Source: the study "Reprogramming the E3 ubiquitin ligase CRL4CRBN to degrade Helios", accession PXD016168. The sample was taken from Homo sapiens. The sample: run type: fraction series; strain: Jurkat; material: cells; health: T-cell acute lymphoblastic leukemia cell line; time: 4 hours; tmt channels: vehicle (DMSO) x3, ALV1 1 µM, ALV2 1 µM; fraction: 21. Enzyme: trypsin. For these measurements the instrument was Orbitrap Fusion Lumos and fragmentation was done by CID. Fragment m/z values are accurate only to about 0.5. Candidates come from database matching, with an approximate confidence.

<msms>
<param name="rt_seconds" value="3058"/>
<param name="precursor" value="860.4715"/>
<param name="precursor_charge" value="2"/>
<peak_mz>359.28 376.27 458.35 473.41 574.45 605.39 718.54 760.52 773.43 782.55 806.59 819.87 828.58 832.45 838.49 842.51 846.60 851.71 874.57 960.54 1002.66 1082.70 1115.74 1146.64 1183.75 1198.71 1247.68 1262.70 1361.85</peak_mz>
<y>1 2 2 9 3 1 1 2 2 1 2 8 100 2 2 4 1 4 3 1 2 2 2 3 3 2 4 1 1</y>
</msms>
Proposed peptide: (tmt)-EVM(ox)LQNGETPK(tmt) (99%)
Modified residues: a TMT 6/10/11-plex tag on the N-terminus, oxidation on M3 and a TMT 6/10/11-plex tag on K11; Theoretical neutral mass: 1718.9279 Da; Error: +0.3 ppm; From protein: Chromodomain-helicase-DNA-binding protein 4 (CHD4, Q14839); Position in protein: 1671-1681; Organism: Homo sapiens; Stretches of unproven order: E1-V2, L4-Q5, G7-E8
Peak labels: 376.27 (y1+), 473.41 (y2+), 574.45 (y3+), 760.52 (y5+), 874.57 (y6+), 458.35 (b2+), 605.39 (b3+), 960.54 (b6+), 1146.64 (b8+), 1247.68 (b9+), 828.58 (b5-H2O+), 851.71 (p-H2O++)